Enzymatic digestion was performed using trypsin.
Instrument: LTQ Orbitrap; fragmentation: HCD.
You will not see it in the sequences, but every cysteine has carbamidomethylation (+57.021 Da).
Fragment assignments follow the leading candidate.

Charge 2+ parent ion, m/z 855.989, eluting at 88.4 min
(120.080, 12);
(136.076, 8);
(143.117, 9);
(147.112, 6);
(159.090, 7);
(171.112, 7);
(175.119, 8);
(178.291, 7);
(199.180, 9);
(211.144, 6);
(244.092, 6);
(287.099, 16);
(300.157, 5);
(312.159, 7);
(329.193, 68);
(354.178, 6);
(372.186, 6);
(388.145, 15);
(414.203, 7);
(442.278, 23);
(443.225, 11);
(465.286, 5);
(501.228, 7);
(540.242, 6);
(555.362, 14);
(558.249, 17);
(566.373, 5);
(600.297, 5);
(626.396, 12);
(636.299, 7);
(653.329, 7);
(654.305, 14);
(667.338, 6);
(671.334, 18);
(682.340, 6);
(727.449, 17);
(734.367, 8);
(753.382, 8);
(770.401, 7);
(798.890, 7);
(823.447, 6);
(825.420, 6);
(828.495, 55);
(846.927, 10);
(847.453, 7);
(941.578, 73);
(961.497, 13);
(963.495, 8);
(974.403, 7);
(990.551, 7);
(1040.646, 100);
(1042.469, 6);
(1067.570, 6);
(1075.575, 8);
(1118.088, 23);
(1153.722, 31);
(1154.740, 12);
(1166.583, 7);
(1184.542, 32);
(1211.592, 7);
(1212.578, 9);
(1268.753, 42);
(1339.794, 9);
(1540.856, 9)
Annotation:
175.119 → y1 +R
329.193 → y3 +PG
442.278 → y4 +L
555.362 → y5 +L
626.396 → y6 +A
727.449 → y7 +T
828.495 → y8 +T
941.578 → y9 +I
1040.646 → y10 +V
1153.722 → y11 +I
1268.753 → y12 +D
1339.794 → y13 +A
1540.856 → y15 +SN
171.112 → b2 +AV
372.186 → b4 +SN
443.225 → b5 +A
558.249 → b6 +D
671.334 → b7 +I
770.401 → b8 +V
354.178 → b4-18
540.242 → b6-18
653.329 → b7-18
654.305 → b7-17
753.382 → b8-17
1067.570 → b11-18
143.117 → a2
211.144 → int LP
300.157 → int ADI
388.145 → int SNAD
Candidate peptides:
1. AVSNADIVITTALLPGR - 99%
Molecular formula: C75H131N21O24; Calculated mass: 1709.9676 Da; Explained intensity: 66%; Backbone bonds with an ion: 13 of 16; Order not shown by the fragments: A1-V2, S3-N4, P15-G16